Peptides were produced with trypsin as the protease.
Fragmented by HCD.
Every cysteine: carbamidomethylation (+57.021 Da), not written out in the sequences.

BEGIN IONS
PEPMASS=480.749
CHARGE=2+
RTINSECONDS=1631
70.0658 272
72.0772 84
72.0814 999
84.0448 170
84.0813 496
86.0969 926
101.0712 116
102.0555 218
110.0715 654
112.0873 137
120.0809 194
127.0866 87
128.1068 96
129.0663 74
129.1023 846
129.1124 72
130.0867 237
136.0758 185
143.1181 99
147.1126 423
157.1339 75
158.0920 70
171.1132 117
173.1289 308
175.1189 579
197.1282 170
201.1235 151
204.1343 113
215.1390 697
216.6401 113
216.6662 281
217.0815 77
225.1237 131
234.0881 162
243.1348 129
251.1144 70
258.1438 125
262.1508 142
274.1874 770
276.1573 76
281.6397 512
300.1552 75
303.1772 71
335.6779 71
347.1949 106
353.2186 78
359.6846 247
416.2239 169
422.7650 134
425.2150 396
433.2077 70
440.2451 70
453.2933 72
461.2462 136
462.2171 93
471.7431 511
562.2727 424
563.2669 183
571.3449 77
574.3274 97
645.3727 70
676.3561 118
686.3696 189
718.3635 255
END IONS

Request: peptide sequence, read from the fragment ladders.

The precursor ion (m/z 480.749, charge 2+) has a neutral mass of 959.483 Da.

The y series is read from the C-terminus and starts from water plus a proton (19.018):
y1 175.1189: +156.1011 = R
y2 262.1508: +87.0319 = S
y3 425.2150: +163.0642 = Y
y4 562.2727: +137.0577 = H
y? 718.3635: +156.0908 = a gap, perhaps R, or G + V
Delta mass, final y ion to intact peptide (MH+): 242.13 = a gap, perhaps E + L/I, or K + N

In the b series, reading runs from the N-terminus and begins at a proton (1.007):
b2 243.1348: +242.1275 = a gap, perhaps E + L/I, or K + N
b3 300.1552: +57.0204 = G

Joining the ladders at b 300.1552 and y 562.2727: 99.07 = V

Together the steps give [242.1275]GVHYSR, with each open stretch written as its mass.

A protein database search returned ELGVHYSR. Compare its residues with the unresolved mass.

242.1275 = EL (calculated 242.127)
Whole peptide: calculated 959.482 Da, measured 959.483.

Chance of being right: 99%
Matched peaks:
m/z 72.08: Imm-V
m/z 84.04: Imm-E-H2O
m/z 86.10: Imm-L/I
m/z 102.06: a1
m/z 110.07: Imm-H
m/z 112.09: Imm-R-NH3
m/z 129.11: Imm-R
m/z 136.08: Imm-Y
m/z 143.12: int LG-CO
m/z 158.09: y1-NH3
m/z 171.11: int LG
m/z 175.12: y1
m/z 215.14: a2
m/z 225.12: b2-H2O
m/z 243.13: b2
m/z 262.15: y2
m/z 281.64: y4++
m/z 300.16: b3
m/z 359.68: y6++
m/z 416.22: y7++
m/z 425.22: y3
m/z 471.74: parent-H2O++
m/z 562.27: y4
m/z 718.36: y6